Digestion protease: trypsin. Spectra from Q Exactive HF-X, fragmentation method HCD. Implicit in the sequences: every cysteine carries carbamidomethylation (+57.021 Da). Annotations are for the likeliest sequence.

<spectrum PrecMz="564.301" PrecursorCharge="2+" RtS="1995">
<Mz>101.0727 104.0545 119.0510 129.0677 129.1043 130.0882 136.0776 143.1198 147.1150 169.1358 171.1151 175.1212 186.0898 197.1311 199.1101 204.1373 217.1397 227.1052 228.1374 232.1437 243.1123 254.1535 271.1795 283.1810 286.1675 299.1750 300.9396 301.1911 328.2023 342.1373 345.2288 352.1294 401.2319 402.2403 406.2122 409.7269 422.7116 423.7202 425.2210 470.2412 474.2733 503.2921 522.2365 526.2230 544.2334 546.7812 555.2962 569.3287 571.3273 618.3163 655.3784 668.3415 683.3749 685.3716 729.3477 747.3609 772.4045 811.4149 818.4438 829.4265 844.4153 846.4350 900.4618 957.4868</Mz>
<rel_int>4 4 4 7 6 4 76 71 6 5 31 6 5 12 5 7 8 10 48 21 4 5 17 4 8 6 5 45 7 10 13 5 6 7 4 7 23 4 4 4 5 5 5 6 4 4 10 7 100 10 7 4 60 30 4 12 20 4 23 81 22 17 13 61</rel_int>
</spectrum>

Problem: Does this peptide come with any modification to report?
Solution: No modification to report.

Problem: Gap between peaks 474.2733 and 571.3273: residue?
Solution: Difference 97.0540, in line with proline (P) (residue mass 97.0528).

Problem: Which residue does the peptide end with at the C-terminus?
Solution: R, that is, arginine.

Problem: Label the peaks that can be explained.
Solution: 175.1212 [y1 +R]; 232.1437 [y2 +G]; 345.2288 [y3 +I]; 474.2733 [y4 +E]; 571.3273 [y5 +P]; 685.3716 [y6 +N]; 772.4045 [y7 +S]; 829.4265 [y8 +G]; 900.4618 [y9 +A]; 957.4868 [y10 +G]; 171.1151 [b2 +GL]; 228.1374 [b3 +G]; 299.1750 [b4 +A]; 328.2023 [y3-NH3]; 668.3415 [y6-NH3]; 811.4149 [y8-H2O]; 406.2122 [y8-H2O++]; 470.2412 [y10-H2O++]; 425.2210 [b6-H2O]; 143.1198 [a2]; 271.1795 [a4]; 555.2962 [p-H2O++]; 101.0727 [internal-GA-CO]; 129.0677 [internal-GA]; 186.0898 [internal-GAG]; 199.1101 [internal-PE-CO]; 227.1052 [internal-PE]

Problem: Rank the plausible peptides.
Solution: {"GLGAGSNPEIGR": "99%"}
Likely co-fragmented peptide: MIRPANYPEDTTPGK, 3+, precursor 563.95. Ions: 147.1150 [y1]; 204.1373 [y2]; 301.1911 [y3]; 402.2403 [y4]; 503.2921 [y5]; 569.3287 [b5]; 618.3163 [y6]; 683.3749 [b6]; 747.3609 [y7]; 844.4153 [y8]; 846.4350 [b7]